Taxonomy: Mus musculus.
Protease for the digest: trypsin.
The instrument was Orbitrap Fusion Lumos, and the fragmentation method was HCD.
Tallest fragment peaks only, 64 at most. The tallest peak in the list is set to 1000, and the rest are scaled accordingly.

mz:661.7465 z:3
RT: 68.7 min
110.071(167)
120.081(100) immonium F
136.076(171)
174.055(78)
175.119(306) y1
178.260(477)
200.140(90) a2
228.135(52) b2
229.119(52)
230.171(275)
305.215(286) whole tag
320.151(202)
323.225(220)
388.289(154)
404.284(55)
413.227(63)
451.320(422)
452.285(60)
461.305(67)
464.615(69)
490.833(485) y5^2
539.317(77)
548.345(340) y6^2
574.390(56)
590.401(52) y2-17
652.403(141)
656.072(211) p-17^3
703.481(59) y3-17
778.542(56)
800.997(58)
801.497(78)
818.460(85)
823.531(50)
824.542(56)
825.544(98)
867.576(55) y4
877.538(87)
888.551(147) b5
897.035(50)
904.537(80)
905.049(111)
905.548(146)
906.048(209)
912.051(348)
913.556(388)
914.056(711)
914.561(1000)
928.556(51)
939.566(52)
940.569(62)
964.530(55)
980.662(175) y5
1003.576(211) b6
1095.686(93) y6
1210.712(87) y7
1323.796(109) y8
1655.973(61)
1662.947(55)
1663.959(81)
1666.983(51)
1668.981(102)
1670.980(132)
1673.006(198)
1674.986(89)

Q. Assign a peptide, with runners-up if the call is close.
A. NLK[TMTpro]LDDLFLK[TMTpro]R
Confidence: 0.99

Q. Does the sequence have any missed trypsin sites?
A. 2, C-terminal to K3 and K10.

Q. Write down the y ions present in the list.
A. y1, y4, y5, y6, y7 and y8.

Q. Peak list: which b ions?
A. b2, b5 and b6.

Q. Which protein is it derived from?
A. Leucine-rich PPR motif-containing protein, mitochondrial (Lrpprc, Q6PB66), residues 1346 to 1356.